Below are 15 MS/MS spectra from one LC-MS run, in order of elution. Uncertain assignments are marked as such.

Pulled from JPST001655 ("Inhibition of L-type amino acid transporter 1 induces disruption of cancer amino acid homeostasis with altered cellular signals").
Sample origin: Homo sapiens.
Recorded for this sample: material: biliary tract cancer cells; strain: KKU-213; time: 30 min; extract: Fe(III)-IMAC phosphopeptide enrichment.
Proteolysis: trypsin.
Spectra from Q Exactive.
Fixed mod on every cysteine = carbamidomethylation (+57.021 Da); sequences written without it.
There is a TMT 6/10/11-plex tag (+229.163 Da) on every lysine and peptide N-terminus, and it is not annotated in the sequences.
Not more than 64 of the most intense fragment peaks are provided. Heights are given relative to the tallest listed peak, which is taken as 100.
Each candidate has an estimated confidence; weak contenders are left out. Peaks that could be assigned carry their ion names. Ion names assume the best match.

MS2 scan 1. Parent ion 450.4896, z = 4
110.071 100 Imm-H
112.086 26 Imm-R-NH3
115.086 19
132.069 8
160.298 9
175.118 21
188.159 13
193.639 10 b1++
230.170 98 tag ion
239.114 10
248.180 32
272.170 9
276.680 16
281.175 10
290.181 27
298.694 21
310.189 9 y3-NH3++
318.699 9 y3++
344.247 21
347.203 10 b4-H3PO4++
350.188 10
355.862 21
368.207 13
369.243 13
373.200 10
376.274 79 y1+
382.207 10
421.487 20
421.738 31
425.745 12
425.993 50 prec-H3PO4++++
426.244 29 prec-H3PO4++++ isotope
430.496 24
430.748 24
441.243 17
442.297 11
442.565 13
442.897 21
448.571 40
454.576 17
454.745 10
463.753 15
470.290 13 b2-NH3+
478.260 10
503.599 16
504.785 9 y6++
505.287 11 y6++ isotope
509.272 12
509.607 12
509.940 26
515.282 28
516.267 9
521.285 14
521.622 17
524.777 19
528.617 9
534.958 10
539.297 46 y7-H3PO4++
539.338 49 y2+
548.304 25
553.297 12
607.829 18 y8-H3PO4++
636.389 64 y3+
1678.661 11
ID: RTHS[+79.9663]SERPYK
P(correct): 0.95
Calculated mass: 1797.9293 Da | Cleavages seen: 5 of 9

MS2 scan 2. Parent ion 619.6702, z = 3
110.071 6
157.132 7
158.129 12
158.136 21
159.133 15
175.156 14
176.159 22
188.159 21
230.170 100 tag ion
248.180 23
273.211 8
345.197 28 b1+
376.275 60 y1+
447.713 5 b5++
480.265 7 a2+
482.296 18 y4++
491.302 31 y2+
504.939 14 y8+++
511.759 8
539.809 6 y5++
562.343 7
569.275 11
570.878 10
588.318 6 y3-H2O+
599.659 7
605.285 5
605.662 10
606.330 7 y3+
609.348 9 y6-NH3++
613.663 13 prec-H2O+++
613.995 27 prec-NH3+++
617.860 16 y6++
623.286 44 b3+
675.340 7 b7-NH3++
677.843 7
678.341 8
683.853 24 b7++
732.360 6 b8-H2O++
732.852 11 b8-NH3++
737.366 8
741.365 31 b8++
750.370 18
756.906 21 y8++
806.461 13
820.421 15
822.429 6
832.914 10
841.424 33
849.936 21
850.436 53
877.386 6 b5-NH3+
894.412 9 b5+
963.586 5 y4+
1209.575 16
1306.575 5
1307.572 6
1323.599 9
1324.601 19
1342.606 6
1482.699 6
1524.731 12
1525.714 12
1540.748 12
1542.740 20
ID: DYDRDKDDK
P(correct): 0.99
Calculated mass: 1855.9884 Da | Cleavages seen: 7 of 8

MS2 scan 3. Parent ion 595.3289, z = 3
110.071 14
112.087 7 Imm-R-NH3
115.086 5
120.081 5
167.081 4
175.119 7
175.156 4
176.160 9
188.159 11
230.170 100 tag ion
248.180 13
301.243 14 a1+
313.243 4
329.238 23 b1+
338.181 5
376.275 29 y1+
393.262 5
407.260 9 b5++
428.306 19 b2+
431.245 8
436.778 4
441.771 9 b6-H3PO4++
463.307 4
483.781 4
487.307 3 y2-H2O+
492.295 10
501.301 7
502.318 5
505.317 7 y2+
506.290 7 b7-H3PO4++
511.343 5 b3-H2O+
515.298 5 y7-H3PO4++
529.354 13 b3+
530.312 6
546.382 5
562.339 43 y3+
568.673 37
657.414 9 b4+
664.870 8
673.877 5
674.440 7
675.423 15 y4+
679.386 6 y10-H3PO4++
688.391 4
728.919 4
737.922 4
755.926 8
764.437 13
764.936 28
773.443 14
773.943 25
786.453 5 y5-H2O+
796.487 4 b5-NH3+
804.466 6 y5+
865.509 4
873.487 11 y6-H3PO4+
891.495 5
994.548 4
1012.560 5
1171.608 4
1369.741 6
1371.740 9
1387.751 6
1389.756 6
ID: VVTQRS[+79.9663]EIGEK
P(correct): 0.99
Calculated mass: 1782.9647 Da | Cleavages seen: 10 of 10

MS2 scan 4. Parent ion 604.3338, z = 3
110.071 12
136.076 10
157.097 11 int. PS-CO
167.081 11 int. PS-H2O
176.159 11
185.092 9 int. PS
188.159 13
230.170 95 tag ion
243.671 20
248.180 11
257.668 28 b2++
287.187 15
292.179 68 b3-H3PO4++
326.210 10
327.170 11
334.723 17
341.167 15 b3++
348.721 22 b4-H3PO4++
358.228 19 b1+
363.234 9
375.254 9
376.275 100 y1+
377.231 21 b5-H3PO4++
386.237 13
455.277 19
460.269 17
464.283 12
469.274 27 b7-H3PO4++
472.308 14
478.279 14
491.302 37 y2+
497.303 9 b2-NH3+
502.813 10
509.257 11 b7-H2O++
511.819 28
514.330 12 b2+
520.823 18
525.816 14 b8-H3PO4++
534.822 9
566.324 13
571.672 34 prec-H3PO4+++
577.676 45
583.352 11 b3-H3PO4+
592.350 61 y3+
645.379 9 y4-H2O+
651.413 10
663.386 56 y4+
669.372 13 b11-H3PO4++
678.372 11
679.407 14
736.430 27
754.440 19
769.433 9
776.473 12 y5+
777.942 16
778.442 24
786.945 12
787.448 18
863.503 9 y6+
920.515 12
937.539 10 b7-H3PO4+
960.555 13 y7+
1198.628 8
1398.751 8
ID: QRS[+79.9663]LGPSLATDK
P(correct): 0.99
Calculated mass: 1809.9756 Da | Cleavages seen: 10 of 11

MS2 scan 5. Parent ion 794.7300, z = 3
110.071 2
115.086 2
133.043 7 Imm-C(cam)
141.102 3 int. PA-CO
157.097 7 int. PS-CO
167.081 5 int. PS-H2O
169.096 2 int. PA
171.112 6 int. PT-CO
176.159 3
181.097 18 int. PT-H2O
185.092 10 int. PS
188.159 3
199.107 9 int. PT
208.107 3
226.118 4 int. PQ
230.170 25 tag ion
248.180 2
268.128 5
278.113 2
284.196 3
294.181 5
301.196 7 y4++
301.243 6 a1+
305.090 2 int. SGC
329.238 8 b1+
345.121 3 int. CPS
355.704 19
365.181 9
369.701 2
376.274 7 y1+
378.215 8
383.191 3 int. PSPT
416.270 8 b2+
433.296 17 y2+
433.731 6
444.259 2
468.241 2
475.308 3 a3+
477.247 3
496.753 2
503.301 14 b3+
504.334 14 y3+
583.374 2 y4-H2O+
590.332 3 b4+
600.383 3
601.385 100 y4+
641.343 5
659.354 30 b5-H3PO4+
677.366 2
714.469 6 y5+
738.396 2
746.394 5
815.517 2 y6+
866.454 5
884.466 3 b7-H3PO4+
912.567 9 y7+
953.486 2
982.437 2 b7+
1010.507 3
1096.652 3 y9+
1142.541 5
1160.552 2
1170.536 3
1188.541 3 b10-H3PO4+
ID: VSSSS[+79.9663]PQSGCPSPTIPAGK
P(correct): 0.85
Competing matches: VSSSSPQS[+79.9663]GCPSPTIPAGK [0.10]
Calculated mass: 2381.1704 Da | Cleavages seen: 13 of 18

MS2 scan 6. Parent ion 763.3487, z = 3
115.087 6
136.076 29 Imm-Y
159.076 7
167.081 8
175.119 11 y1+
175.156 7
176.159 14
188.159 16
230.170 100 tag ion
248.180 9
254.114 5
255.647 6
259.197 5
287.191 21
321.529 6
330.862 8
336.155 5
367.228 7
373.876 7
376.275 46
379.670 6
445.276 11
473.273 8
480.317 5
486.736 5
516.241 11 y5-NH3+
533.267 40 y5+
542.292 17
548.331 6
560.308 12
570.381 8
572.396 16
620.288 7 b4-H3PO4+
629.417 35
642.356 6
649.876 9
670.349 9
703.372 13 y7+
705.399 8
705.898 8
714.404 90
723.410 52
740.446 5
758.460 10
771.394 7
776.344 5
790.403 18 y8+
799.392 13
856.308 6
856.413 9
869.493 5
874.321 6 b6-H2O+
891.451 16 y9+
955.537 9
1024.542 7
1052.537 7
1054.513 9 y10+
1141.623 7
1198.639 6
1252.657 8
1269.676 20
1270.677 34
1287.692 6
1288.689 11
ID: SS[+79.9663]SM[+15.9949]SSLTGAYTSGIPSSSR
P(correct): 0.20
Competing matches: SSS[+79.9663]M[+15.9949]SSLTGAYTSGIPSSSR [0.20]; SSSM[+15.9949]S[+79.9663]SLTGAYTSGIPSSSR [0.20]; S[+79.9663]SSM[+15.9949]SSLTGAYTSGIPSSSR [0.20]

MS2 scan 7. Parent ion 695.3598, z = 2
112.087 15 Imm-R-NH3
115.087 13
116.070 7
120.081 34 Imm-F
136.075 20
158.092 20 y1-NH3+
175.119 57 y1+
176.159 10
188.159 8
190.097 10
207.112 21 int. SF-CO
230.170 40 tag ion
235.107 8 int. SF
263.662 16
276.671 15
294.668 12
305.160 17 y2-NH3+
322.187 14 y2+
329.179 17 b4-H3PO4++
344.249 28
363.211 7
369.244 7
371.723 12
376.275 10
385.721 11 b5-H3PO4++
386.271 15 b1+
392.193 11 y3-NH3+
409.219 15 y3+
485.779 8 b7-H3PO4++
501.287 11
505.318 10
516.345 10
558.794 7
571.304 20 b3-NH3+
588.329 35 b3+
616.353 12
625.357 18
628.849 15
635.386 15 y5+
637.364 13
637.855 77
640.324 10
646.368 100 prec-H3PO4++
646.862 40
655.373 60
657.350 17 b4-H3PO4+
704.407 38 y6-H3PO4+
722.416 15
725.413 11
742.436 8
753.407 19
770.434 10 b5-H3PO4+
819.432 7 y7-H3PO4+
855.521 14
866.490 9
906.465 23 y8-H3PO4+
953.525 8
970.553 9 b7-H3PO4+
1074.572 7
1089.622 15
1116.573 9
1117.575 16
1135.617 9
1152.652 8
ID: RSDS[+79.9663]LLSFR
P(correct): 0.99
Calculated mass: 1388.7016 Da | Cleavages seen: 6 of 8

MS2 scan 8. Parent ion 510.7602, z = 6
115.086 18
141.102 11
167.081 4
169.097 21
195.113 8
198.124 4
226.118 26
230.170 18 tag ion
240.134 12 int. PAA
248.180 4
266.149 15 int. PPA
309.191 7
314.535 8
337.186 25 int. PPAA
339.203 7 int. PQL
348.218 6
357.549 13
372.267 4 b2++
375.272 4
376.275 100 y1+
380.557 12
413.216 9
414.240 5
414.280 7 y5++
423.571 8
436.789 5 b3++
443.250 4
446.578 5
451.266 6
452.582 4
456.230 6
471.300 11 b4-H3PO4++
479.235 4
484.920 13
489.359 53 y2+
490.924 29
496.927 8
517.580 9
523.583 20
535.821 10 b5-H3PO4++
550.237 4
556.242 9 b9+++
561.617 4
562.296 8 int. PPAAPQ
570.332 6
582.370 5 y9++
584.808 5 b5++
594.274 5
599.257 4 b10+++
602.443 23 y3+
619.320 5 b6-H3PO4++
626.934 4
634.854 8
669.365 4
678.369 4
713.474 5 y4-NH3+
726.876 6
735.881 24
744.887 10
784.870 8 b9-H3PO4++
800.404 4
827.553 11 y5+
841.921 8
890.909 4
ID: KRES[+79.9663]ES[+79.9663]ESDETPPAAPQLIK
P(correct): 0.65
Competing matches: KRES[+79.9663]ESESDET[+79.9663]PPAAPQLIK [0.25]; KRES[+79.9663]ESES[+79.9663]DETPPAAPQLIK [0.05]

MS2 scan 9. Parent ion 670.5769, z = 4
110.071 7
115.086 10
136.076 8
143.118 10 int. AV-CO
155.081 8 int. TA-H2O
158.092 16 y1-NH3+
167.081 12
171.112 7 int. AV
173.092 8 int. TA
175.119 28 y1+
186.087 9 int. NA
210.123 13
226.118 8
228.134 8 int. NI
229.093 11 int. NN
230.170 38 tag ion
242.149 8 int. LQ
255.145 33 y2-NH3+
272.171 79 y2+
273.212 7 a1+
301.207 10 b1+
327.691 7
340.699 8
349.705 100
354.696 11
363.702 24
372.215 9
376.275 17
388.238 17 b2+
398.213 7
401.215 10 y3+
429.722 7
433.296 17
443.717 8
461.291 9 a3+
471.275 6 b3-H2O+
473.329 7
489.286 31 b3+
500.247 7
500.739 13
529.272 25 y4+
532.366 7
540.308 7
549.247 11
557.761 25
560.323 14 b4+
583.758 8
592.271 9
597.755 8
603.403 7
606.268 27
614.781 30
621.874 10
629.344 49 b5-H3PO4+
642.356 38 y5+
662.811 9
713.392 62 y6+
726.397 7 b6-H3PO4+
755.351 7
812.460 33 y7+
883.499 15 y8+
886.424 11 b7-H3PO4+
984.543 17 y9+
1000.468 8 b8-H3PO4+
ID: ASTAS[+79.9663]PCNNNINAATAVALQEPR
P(correct): 0.99
Calculated mass: 2678.2686 Da | Cleavages seen: 13 of 22

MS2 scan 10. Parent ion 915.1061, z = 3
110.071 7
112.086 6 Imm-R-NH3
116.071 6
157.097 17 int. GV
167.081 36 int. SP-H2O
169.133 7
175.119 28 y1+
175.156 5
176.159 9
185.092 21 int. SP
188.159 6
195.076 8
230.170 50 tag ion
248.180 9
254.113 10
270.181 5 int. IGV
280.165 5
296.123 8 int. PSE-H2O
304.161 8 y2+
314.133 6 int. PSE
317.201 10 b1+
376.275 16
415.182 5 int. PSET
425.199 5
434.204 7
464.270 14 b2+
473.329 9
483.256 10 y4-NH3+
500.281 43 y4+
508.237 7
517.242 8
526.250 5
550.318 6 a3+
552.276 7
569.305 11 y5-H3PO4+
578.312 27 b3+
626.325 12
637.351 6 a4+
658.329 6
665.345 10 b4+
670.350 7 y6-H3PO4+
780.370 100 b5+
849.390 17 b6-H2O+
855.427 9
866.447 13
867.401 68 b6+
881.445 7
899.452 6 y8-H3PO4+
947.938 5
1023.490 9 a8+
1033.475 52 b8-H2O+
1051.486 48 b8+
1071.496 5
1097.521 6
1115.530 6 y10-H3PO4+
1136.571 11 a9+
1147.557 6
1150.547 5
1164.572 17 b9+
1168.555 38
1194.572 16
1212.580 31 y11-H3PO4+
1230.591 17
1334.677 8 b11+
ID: SFNSDSPSIIGVPSETQTS[+79.9663]PVER
P(correct): 0.95
Calculated mass: 2742.2952 Da | Cleavages seen: 12 of 22

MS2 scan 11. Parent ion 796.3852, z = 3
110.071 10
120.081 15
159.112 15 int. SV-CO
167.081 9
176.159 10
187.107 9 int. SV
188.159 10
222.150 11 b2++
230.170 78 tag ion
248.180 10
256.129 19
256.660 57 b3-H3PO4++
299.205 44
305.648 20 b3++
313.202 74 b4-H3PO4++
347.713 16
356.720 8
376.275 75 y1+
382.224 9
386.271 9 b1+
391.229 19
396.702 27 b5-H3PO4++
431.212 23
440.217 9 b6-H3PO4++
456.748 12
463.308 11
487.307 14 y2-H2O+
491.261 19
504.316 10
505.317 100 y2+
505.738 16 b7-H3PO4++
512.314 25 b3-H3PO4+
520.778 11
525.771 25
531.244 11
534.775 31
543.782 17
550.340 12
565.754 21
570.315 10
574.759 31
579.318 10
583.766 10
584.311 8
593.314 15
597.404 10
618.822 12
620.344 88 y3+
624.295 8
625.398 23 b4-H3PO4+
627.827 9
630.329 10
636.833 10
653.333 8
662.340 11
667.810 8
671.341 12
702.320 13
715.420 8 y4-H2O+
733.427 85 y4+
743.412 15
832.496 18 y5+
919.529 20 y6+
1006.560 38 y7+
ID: RGS[+79.9663]IS[+79.9663]SMSSVSSVLDEK
P(correct): 0.55
Competing matches: RGS[+79.9663]ISS[+79.9663]MSSVSSVLDEK [0.45]

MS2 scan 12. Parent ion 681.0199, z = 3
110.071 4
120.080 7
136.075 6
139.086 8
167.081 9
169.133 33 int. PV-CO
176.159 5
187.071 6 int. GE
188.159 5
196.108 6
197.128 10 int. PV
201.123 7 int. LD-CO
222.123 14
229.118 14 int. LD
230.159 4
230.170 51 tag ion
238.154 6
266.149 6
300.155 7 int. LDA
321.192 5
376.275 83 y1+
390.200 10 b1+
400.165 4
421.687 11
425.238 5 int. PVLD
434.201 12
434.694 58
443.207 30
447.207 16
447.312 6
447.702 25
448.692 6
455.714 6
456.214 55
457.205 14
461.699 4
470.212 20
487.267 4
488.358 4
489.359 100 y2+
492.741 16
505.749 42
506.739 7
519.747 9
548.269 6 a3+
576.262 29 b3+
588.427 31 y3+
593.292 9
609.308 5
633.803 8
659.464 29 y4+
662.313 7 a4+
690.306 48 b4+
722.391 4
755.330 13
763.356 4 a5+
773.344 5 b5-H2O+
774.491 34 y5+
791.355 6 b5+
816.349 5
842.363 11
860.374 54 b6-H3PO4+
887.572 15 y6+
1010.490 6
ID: CGENTS[+79.9663]PVLDAVLK
P(correct): 0.98
Calculated mass: 2040.0368 Da | Cleavages seen: 10 of 13

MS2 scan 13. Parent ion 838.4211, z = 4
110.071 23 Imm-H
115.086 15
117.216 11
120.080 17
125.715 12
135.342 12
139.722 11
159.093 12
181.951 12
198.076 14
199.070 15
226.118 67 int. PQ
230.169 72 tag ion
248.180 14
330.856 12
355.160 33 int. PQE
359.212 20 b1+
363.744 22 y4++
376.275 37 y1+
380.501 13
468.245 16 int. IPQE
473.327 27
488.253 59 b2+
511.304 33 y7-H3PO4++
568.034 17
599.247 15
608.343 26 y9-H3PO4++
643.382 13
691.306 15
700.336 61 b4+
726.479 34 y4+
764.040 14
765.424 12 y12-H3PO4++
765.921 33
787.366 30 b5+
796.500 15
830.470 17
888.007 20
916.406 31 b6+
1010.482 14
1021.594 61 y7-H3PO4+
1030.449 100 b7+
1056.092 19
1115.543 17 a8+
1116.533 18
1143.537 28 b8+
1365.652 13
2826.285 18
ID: EEPDSENIPQELLSNLGHPES[+79.9663]PPRK
P(correct): 0.99
Calculated mass: 3349.6597 Da | Cleavages seen: 9 of 24

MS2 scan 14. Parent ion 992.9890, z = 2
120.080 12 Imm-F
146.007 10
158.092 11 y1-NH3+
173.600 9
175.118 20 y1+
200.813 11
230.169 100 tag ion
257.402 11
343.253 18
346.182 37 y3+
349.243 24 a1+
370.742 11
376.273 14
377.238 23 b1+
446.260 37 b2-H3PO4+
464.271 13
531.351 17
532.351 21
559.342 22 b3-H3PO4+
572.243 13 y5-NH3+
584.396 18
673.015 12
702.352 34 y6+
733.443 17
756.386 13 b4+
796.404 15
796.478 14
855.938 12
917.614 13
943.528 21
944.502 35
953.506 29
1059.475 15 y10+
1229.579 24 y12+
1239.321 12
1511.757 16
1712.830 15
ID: FS[+79.9663]LVGIGGQDLNEGNR
P(correct): 0.99
Calculated mass: 1983.9618 Da | Cleavages seen: 6 of 15

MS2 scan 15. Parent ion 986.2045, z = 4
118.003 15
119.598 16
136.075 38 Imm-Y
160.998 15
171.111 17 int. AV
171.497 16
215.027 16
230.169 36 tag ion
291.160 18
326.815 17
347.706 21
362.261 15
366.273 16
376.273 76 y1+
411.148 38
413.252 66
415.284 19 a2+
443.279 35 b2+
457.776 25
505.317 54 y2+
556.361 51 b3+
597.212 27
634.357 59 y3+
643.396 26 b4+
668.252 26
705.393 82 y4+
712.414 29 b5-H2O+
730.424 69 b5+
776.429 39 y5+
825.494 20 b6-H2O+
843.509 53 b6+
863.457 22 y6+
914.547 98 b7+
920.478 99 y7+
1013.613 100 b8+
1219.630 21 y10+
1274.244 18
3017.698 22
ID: NVLSSLAVYAEDS[+79.9663]EPES[+79.9663]DGEAGIEAVGSAAEEK
P(correct): 0.35
Competing matches: NVLSSLAVY[+79.9663]AEDS[+79.9663]EPESDGEAGIEAVGSAAEEK [0.25]; NVLSSLAVY[+79.9663]AEDSEPES[+79.9663]DGEAGIEAVGSAAEEK [0.25]